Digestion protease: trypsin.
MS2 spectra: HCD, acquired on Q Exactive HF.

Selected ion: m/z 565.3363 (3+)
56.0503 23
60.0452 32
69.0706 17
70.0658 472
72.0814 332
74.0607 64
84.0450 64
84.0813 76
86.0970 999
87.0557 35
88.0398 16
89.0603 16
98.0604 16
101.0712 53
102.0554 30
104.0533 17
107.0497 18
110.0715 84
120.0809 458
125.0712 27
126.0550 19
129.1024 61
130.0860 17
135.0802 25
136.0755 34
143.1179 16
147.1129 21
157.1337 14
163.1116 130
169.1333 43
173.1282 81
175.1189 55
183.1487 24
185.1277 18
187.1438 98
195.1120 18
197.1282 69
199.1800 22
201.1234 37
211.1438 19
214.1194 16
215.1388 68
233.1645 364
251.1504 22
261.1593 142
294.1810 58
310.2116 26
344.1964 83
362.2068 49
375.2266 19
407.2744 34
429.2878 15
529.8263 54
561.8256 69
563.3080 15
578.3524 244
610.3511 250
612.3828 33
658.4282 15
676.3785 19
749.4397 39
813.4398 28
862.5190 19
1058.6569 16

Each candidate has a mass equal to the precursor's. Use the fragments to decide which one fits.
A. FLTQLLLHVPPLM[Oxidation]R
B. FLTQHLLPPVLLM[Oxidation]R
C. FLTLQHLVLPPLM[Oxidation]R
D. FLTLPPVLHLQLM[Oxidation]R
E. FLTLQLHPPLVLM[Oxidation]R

Best fit: D

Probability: 99%
Interpreted peaks: y1 (175.1189), y5 (676.3785), y6 (813.4398), y9^2+ (561.8256), y10^2+ (610.3511), b2 (261.1593), b3 (362.2068), y5-CH4SO (612.3828), y6-CH4SO (749.4397), y7-CH4SO (862.5190), y9-CH4SO^2+ (529.8263), y10-CH4SO^2+ (578.3524), b3-H2O (344.1964), a2 (233.1645), internal-PV-CO (169.1333), internal-LP-CO (183.1487), internal-LT-CO (187.1438), internal-PP (195.1120), internal-PV (197.1282), internal-LP (211.1438), internal-LT (215.1388), internal-LH (251.1504), internal-PPV (294.1810), internal-PVL (310.2116), P immonium (70.0658), V immonium (72.0814), T immonium (74.0607), Q-NH3 immonium (84.0450), L/I immonium (86.0970), Q immonium (101.0712), M immonium (104.0533), H immonium (110.0715), F immonium (120.0809)